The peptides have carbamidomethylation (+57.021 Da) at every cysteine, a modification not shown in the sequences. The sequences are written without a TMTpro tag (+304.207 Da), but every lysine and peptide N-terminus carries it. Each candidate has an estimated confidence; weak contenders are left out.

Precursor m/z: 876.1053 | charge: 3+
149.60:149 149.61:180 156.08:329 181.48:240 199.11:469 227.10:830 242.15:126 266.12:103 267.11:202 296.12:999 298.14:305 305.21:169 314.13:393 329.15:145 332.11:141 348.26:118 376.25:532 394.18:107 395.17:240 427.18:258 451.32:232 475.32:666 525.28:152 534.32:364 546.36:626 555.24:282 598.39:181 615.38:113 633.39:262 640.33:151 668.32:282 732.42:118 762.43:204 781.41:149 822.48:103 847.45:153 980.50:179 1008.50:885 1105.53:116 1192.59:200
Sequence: AVASEDMPESLPEAEQLLQQH
Confidence in the match: 99%
Monoisotopic mass: 2625.2917 Da | Bond coverage: 9 of 20 | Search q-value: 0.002 | Cleavage: one end was not made by the enzyme | Order taken from the database: D6-M7, P8-L11, P12-L17, L18-Q20
Assignments:
149.60 149 unknown
149.61 180 unknown
156.08 329 y1
181.48 240 unknown
199.11 469 int. PE-CO
227.10 830 int. PE
242.15 126 int. QL
266.12 103 y2-H2O
267.11 202 y2-NH3
296.12 999 int. PES-H2O
298.14 305 int. PEA
305.21 169 cleaved tag
314.13 393 int. PES
329.15 145 int. AEQ
332.11 141 int. SED
348.26 118 a1
376.25 532 b1
394.18 107 y3-H2O
395.17 240 y3-NH3
427.18 258 int. PEAE
451.32 232 unknown
475.32 666 b2
525.28 152 y4
534.32 364 unknown
546.36 626 b3
555.24 282 int. PEAEQ
598.39 181 unknown
615.38 113 b4-H2O
633.39 262 b4
640.33 151 unknown
668.32 282 int. PEAEQL
732.42 118 unknown
762.43 204 b5
781.41 149 unknown
822.48 103 unknown
847.45 153 unknown
980.50 179 a7
1008.50 885 b7
1105.53 116 unknown
1192.59 200 y10

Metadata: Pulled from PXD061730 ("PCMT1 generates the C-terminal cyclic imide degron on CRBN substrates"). The study covers Homo sapiens and Mus musculus. Cleavage enzyme: trypsin. How were the spectra acquired? On Orbitrap Eclipse, using HCD.